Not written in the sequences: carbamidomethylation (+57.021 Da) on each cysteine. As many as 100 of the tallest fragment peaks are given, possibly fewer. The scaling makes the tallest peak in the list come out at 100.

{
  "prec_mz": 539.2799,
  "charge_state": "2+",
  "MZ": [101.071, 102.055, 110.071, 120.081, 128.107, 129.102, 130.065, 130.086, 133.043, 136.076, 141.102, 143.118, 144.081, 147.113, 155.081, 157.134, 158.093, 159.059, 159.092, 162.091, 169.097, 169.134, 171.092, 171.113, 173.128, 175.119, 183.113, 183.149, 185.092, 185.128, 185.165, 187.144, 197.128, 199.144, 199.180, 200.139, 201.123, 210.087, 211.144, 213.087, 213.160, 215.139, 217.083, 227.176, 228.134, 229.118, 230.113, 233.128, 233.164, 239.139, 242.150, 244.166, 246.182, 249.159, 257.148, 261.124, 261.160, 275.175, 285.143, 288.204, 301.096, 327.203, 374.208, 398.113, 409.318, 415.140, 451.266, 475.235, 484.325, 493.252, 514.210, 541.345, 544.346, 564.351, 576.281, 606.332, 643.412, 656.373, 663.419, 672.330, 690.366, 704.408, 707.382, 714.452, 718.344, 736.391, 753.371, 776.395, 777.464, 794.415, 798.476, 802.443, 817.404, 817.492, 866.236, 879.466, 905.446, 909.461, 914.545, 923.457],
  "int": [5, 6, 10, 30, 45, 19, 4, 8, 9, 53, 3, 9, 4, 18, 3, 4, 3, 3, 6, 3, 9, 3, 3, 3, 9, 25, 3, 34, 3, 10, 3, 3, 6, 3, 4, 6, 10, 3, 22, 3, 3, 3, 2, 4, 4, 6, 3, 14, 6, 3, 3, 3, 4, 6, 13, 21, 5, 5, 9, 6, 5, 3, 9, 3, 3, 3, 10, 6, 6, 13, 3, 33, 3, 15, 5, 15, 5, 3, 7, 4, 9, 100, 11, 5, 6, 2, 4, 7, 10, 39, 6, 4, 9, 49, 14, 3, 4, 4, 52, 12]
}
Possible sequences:
1. [Delta:H(2)C(2)]-CNNVLYLR (confidence 40%)
Assignments:
- y1 +R, 175.119
- y2 +L, 288.204
- y3 +Y, 451.266
- y4 +L, 564.351
- y5 +V, 663.419
- y6 +N, 777.464
- b2 +[Delta:H(2)C(2)]-CN, 301.096
- b3 +N, 415.140
- b4 +V, 514.210
- y1-NH3, 158.093
- b3-NH3, 398.113
- a1, 159.059
- Imm-C(cam), 133.043
- Imm-Y, 136.076

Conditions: Organism: Nicotiana benthamiana. Recorded for this sample: material: leaf nuclear fractions and isolated Cajal bodies; extract: fluorescence-activated sorted nuclei and particles, crosslink reversed; method: label-free, Orbitrap Exploris 480, top20 HCD; pooled peak list. Protease used: trypsin. Fragments with a clear isotope pattern were recalculated as singly charged ions.